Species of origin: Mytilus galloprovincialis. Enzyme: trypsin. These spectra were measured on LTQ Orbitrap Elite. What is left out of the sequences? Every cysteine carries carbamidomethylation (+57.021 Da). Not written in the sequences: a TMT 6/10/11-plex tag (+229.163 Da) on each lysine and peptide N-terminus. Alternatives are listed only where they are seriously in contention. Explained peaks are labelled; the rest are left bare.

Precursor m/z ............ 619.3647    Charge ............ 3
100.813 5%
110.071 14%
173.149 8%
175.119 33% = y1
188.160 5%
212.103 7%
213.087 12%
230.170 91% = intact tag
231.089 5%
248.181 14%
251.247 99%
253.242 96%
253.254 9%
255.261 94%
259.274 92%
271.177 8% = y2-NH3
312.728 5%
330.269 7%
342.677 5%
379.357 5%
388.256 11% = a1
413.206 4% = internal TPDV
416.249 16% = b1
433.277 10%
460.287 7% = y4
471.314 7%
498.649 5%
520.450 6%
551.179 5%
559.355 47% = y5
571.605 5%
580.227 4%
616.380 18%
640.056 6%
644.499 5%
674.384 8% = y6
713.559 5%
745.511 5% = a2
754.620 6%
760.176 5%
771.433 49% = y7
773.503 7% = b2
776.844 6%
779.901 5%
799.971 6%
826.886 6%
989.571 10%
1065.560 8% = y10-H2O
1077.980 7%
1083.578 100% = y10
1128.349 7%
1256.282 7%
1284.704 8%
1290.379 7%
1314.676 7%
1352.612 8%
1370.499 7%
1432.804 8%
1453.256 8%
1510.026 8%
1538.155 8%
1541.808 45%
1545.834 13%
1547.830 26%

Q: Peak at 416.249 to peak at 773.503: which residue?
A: Measured gap 357.254 versus residue mass 357.258: a match to lysine (K) with a TMT 6/10/11-plex tag.

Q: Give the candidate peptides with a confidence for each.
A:
1. WKPNTPDVTALR | almost certain

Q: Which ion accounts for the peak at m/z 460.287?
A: The annotation at m/z 460.287 is y4, which stands for the last 4 residues (TALR), charge 1+.

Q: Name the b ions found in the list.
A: b1 and b2.